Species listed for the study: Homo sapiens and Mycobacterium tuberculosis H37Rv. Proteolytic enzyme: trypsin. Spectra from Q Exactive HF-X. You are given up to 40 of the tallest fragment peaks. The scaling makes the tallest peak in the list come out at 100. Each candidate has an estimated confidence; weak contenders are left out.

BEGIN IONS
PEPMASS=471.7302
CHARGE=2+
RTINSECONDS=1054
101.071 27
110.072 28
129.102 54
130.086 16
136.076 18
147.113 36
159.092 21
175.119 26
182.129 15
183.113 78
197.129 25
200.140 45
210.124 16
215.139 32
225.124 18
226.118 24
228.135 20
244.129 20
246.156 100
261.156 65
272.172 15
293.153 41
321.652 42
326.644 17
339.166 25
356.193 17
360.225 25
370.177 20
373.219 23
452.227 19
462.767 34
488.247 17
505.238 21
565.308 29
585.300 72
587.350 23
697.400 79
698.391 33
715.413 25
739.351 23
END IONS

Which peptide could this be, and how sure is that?
ELDPDTPR (99%)

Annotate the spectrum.
175.12 = y1+ | 215.14 = a2+ | 225.12 = b2-H2O+ | 272.17 = y2+ | 293.15 = y5++ | 356.19 = y3-NH3+ | 373.22 = y3+ | 488.25 = y4+ | 585.30 = y5+

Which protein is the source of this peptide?
Possible bifunctional enzyme: 2-hydroxyhepta-2,4-diene-1,7-dioate isomerase (HHDD isomerase) + cyclase/dehydrase (Rv0939, O86346, Mycobacterium tuberculosis), residues 618 to 625.

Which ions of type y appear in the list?
y1, y2, y3, y4 and y5.

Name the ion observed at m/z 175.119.
The ion at m/z 175.119 is y1+, corresponding to the last residue (R), charge 1+.